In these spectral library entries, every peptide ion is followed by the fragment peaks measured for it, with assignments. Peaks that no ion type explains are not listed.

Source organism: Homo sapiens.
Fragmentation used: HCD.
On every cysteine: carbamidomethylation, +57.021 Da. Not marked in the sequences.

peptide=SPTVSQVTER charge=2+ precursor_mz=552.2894
84.045 13 immonium E-H2O
101.071 19 immonium Q
102.055 11 immonium E
112.087 12 immonium R-NH3
157.097 52 a2
157.109 5 y1-H2O
175.119 46 y1
185.092 43 b2
268.129 43 b3-H2O
286.140 19 b3
367.198 5 b4-H2O
405.208 11 y3
451.239 4 y8-H2O 2+
504.278 17 y4
508.770 10 y9 2+
632.337 17 y5
719.369 100 y6
818.435 39 y7
919.481 42 y8
Match confidence: very strong, 99%